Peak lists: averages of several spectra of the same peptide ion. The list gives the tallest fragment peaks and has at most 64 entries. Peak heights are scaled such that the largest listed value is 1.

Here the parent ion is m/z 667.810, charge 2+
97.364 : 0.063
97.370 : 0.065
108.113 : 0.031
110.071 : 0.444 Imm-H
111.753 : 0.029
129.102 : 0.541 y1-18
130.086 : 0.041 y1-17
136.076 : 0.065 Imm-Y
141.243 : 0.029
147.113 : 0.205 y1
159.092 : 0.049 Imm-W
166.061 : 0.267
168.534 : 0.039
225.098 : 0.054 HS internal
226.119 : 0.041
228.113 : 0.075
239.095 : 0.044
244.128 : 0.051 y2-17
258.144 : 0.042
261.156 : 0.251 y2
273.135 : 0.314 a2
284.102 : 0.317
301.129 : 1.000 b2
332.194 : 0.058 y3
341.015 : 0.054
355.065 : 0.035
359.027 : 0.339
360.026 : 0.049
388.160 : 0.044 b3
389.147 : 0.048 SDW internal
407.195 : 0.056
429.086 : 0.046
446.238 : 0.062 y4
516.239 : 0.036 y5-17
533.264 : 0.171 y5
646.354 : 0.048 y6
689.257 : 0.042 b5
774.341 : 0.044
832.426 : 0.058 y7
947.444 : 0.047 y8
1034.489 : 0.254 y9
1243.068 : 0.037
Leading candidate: YHSDWISNANK, 0.99
Molecular formula: C59H83N17O19
From protein: HTH-type transcriptional regulator MalT (malT, P06993)
Protein positions: 644-654
Stretches of unproven order: Y1-H2

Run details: Species sampled: Escherichia coli. The fragments were produced by HCD.